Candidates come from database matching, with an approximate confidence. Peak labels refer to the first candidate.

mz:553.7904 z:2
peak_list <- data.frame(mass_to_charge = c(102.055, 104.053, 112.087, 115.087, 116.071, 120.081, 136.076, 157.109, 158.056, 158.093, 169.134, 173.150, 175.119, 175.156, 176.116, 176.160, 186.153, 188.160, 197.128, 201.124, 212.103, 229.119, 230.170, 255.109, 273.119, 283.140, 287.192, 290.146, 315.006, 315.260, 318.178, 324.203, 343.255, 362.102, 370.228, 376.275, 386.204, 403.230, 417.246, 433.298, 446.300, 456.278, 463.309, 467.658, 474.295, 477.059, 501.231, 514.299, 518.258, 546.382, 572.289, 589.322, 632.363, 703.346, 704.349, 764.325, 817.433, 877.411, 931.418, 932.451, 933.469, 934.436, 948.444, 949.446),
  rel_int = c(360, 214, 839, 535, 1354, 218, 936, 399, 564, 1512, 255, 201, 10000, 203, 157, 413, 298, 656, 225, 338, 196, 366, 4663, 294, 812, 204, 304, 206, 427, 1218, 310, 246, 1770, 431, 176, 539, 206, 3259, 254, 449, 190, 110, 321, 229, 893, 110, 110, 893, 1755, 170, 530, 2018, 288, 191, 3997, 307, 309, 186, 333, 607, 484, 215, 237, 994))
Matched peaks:
m/z 175.119: y1
m/z 290.146: y2
m/z 403.230: y3
m/z 518.258: y4
m/z 764.325: y6
m/z 343.255: b1
m/z 474.295: b2
m/z 589.322: b3
m/z 704.349: b4
m/z 817.433: b5
m/z 157.109: y1-H2O
m/z 158.093: y1-NH3
m/z 273.119: y2-NH3
m/z 386.204: y3-NH3
m/z 501.231: y4-NH3
m/z 315.260: a1
m/z 446.300: a2
m/z 201.124: int. DL-CO
m/z 229.119: int. DL
m/z 362.102: int. MDD
m/z 104.053: imm(M)
m/z 112.087: imm(R-NH3)
m/z 230.170: cleaved tag
Interpretation: [TMT6plex]-LMDDLDR, near certain, 99%
Modifications: a TMT 6/10/11-plex tag on the N-terminus
Calculated monoisotopic mass: 1105.5640 Da
Precursor mass error: +2.0 ppm
Matched intensity: 70%
Cleavages seen: 6 of 6
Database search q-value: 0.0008
Taxon: Mus musculus
Observed mass: 1105.566 Da
Order not fixed by the main ion series: none

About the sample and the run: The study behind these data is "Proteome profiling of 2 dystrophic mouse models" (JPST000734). The sample was taken from Mus musculus. Sample details: strain: C57BL/6 background; material: tibialis anterior muscle; health: mixed: healthy and Duchenne muscular dystrophy models; multiplexed genotypes: wild type, mdx, mdx52 (3 mice each); fraction: IEF fraction 14. The protease here was trypsin. Tandem mass spectra were obtained on Q Exactive by means of HCD fragmentation.